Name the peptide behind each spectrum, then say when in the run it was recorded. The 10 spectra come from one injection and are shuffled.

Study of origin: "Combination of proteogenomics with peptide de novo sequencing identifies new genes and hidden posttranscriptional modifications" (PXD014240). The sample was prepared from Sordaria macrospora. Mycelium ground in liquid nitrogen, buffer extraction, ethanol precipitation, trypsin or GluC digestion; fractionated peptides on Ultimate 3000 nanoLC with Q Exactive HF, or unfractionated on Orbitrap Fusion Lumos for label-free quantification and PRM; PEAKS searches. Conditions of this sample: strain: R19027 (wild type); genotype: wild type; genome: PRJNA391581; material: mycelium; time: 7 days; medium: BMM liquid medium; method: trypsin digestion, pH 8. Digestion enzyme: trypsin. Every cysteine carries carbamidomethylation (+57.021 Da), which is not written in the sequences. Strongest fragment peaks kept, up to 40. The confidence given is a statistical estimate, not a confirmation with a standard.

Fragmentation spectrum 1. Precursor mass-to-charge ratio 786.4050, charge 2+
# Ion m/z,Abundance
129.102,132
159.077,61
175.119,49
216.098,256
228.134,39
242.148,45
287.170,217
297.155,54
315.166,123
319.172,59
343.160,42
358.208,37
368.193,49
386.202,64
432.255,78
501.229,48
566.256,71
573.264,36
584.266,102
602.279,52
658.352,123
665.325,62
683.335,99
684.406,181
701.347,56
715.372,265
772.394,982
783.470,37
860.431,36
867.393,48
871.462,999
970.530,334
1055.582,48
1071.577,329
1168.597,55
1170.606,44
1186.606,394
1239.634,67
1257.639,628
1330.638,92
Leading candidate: SAGVADTVVGGPELGSR (0.99)
Fragment matches: 871.46 is y9, 772.39 is y8, 1257.64 is y13, 1186.61 is y12, 970.53 is y10, 1071.58 is y11, 715.37 is y7, 216.10 is b3, 287.17 is a4, 315.17 is b4, 658.35 is y6, 584.27 is b7-H2O, 683.34 is b8-H2O, 432.26 is y4, 1239.63 is y13-H2O, 386.20 is b5, 159.08 is b2, 319.17 is y3, 701.35 is b8, 1168.60 is y12-H2O, 297.16 is b4-H2O, 602.28 is b7, 175.12 is y1, 368.19 is b5-H2O, 501.23 is b6, 343.16 is internal-GVAD, 228.13 is internal-AGV, 358.21 is a5
tR = 43.7 min

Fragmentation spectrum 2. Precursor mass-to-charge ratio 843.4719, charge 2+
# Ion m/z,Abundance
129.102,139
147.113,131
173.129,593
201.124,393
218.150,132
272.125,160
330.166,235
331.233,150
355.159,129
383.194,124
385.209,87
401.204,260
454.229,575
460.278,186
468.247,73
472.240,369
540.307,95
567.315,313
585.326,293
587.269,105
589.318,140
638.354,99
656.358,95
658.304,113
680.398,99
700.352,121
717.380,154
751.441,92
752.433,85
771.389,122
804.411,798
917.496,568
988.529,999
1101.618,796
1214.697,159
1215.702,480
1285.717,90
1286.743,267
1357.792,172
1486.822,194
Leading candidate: TVEAAILALSQEELAK (0.99)
Fragment matches: 988.53 is y9, 804.41 is y7, 1101.62 is y10, 173.13 is a2, 454.23 is b5-H2O, 917.50 is y8, 201.12 is b2, 472.24 is b5, 567.32 is b6-H2O, 585.33 is b6, 401.20 is b4, 330.17 is b3, 460.28 is y4, 272.13 is internal-EAA, 1214.70 is y11, 717.38 is y6, 331.23 is y3, 589.32 is y5, 129.10 is y1-H2O, 218.15 is y2, 147.11 is y1, 383.19 is b4-H2O, 700.35 is y6-NH3, 680.40 is b7-H2O, 751.44 is b8-H2O, 385.21 is internal-EAAI
tR = 82.0 min

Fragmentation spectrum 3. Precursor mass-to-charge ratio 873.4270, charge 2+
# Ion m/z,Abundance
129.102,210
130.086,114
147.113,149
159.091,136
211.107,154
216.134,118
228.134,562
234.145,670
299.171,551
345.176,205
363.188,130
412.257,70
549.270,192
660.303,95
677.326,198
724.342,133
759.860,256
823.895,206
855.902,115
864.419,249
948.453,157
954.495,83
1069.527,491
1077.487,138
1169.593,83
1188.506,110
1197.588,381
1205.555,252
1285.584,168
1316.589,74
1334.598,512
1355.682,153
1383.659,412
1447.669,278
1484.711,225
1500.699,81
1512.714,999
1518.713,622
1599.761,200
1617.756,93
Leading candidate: VQALEQERDQWESK (0.99)
Fragment matches: 1512.71 is b12, 234.15 is y2, 1518.71 is y12, 228.13 is b2, 299.17 is b3, 1334.60 is y10, 1069.53 is b9, 1383.66 is b11, 1197.59 is b10, 1447.67 is y11, 759.86 is y12++, 1205.56 is y9, 864.42 is parent-H2O++, 1484.71 is a12, 129.10 is y1-H2O, 823.90 is y13++, 345.18 is y3-H2O, 1599.76 is b13, 677.33 is y5, 549.27 is y4, 948.45 is y7, 211.11 is b2-NH3, 147.11 is y1, 1077.49 is y8, 159.09 is imm. W, 724.34 is y11++, 363.19 is y3, 216.13 is y2-H2O, 130.09 is y1-NH3, 1188.51 is y9-NH3, 660.30 is y5-NH3, 954.50 is b8, 1169.59 is a10, 1500.70 is y12-H2O, 1316.59 is y10-H2O, 412.26 is b4
tR = 24.9 min

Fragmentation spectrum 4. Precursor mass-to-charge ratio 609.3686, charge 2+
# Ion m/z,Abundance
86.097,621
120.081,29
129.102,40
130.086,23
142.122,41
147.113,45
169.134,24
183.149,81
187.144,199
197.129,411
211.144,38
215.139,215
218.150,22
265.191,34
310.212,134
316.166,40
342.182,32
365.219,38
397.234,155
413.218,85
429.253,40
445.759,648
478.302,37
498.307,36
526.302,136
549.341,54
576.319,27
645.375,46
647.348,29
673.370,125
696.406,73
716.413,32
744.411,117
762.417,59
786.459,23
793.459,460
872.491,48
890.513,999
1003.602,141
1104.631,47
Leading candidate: ITLPPFALFAK (0.99)
Fragment matches: 890.51 is y8, 445.76 is y8++, 86.10 is imm. L/I, 793.46 is y7, 197.13 is b2-H2O, 215.14 is b2, 187.14 is a2, 397.23 is y7++, 1003.60 is y9, 526.30 is internal-PPFAL, 310.21 is b3-H2O, 673.37 is internal-PPFALF, 413.22 is internal-PPFA, 183.15 is internal-LP-CO, 696.41 is y6, 549.34 is y5, 147.11 is y1, 129.10 is y1-H2O, 429.25 is internal-PFAL, 316.17 is internal-PFA, 365.22 is y3, 211.14 is internal-LP, 478.30 is y4, 342.18 is internal-PPF, 120.08 is imm. F, 576.32 is internal-PFALF, 130.09 is y1-NH3, 218.15 is y2
tR = 89.4 min

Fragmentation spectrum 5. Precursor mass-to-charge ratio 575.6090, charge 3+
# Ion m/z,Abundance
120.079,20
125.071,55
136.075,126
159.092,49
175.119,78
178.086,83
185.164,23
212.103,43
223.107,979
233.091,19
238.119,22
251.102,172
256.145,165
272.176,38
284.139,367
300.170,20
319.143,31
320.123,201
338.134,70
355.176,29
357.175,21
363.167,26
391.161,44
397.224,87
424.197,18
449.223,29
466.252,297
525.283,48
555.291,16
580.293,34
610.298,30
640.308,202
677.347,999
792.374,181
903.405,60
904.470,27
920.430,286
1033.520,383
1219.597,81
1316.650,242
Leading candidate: SYSAPWLQDPNPGHR (0.99)
Fragment matches: 677.35 is y6, 223.11 is a2, 1033.52 is y9, 284.14 is internal-PW, 466.25 is y4, 920.43 is y8, 1316.65 is y11, 640.31 is internal-PWLQD, 320.12 is b3-H2O, 792.37 is y7, 251.10 is b2, 256.15 is internal-PW-CO, 136.08 is imm. Y, 397.22 is internal-PWL, 1219.60 is y10, 175.12 is y1, 338.13 is b3, 903.41 is y8-NH3, 159.09 is imm. W, 525.28 is internal-PWLQ, 391.16 is b4-H2O, 212.10 is internal-PN, 272.18 is internal-WL-CO, 580.29 is y5, 610.30 is y10++, 449.22 is y4-NH3, 355.18 is internal-APW, 357.18 is internal-LQD, 300.17 is internal-WL, 233.09 is b2-H2O
tR = 42.3 min

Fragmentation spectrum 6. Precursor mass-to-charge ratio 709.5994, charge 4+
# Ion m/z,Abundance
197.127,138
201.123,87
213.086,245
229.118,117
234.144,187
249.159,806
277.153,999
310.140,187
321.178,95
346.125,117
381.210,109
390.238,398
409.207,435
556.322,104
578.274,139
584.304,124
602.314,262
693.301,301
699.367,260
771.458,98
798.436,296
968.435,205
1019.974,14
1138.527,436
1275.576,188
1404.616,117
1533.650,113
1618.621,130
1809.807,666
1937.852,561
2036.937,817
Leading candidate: YLIPDPVVEYIEEHGLFQDEQSSK (0.99)
Fragment matches: 277.15 is b2, 249.16 is a2, 1809.81 is y15, 1138.53 is y10, 409.21 is internal-PDPV, 390.24 is b3, 693.30 is y6, 798.44 is b7, 602.31 is b5, 699.37 is b6, 213.09 is internal-PD, 968.44 is y8, 1275.58 is y11, 234.14 is y2, 310.14 is internal-PDP, 578.27 is y5, 197.13 is internal-PV, 584.30 is b5-H2O, 1404.62 is y12, 229.12 is internal-VE, 321.18 is y3, 201.12 is internal-VE-CO
tR = 101.5 min

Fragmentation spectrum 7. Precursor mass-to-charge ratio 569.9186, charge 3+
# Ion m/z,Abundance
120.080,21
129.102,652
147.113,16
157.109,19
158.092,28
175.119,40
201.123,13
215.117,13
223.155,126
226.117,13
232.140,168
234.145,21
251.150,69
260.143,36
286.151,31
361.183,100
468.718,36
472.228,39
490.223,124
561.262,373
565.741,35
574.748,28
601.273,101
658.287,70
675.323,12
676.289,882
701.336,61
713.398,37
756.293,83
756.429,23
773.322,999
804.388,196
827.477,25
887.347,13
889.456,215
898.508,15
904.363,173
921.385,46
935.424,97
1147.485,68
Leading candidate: REWEGDMKDAEEGR (0.99)
Fragment matches: 773.32 is b6, 676.29 is y6, 561.26 is y5, 804.39 is y7, 904.36 is b7, 232.14 is y2, 490.22 is y4, 601.27 is b4, 361.18 is y3, 935.42 is y8, 756.29 is b6-NH3, 658.29 is b5, 1147.49 is b9, 175.12 is y1, 472.23 is b3, 260.14 is internal-MK, 286.15 is b2, 158.09 is y1-NH3, 157.11 is y1-H2O
tR = 14.0 min

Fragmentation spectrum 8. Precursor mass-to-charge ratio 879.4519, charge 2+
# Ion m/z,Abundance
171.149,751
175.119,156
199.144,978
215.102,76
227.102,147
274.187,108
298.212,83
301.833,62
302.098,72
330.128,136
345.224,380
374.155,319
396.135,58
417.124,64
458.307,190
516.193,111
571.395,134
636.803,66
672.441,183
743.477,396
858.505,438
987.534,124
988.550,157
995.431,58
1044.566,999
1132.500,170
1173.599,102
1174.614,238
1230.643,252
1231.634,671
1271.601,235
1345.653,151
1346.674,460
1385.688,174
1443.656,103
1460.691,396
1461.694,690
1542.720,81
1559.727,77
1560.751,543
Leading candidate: VVVDDGEGEDATLLAVR (0.99)
Fragment matches: 1044.57 is y10, 199.14 is b2, 171.15 is a2, 1461.69 is y14 13C, 858.51 is y8, 1460.69 is y14, 743.48 is y7, 345.22 is y3, 1230.64 is y12, 458.31 is y4, 672.44 is y6, 175.12 is y1, 1345.65 is y13, 330.13 is internal-VDD, 571.40 is y5, 987.53 is y9, 274.19 is y2, 1443.66 is y14-NH3, 1173.60 is y11, 298.21 is b3, 1542.72 is y15-NH3, 1559.73 is y15, 215.10 is internal-VD, 302.10 is internal-DGE, 417.12 is internal-DDGE
tR = 58.7 min

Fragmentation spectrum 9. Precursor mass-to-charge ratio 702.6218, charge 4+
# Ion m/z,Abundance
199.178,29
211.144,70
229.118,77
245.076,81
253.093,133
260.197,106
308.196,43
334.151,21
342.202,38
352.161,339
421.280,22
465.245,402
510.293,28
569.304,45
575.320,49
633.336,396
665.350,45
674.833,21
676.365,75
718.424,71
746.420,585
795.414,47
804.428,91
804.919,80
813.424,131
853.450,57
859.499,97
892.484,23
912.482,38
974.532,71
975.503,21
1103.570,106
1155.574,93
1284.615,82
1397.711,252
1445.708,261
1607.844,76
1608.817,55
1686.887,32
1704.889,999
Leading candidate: DHVLPALIDEPPILEDQVHTWEIK (0.99)
Fragment matches: 1704.89 is y14, 746.42 is b7, 465.25 is b4, 633.34 is b6, 352.16 is b3, 1397.71 is y11, 253.09 is b2, 813.42 is y6, 260.20 is y2, 1103.57 is b10, 859.50 is b8, 1155.57 is y9, 804.43 is y13++, 1284.62 is y10, 245.08 is internal-DE, 229.12 is internal-ID, 1607.84 is y13, 676.37 is y5, 718.42 is a7, 974.53 is b9, 211.14 is internal-LP, 575.32 is y4, 795.41 is y6-H2O, 665.35 is internal-PPILED, 308.20 is internal-PPI, 342.20 is internal-LID, 912.48 is y7, 1686.89 is y14-H2O, 510.29 is internal-PALID, 421.28 is internal-PPIL, 334.15 is b3-H2O
tR = 85.0 min

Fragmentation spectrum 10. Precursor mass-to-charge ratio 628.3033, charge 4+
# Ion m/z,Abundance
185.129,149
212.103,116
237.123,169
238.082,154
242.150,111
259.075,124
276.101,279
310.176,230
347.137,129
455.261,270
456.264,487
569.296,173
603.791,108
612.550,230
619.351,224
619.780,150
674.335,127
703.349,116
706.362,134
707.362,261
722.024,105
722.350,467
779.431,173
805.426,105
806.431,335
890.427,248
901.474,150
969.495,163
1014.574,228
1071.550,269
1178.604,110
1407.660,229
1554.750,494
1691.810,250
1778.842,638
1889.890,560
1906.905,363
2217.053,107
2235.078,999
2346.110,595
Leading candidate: M(+15.99)QAGSLQSHFNDRENPLGTTYK (0.90)
Fragment matches: 2235.08 is y20, 1778.84 is y15, 2346.11 is y21-NH3, 1889.89 is y16-NH3, 1554.75 is y13, 1906.91 is y16, 276.10 is b2, 1691.81 is y14, 310.18 is y2, 779.43 is y7, 569.30 is y5, 347.14 is b3, 259.08 is b2-NH3, 212.10 is b2-CH4SO, 242.15 is internal-LQ, 1178.60 is y10, 2217.05 is y20-H2O, 722.02 is y19+++
tR = 34.7 min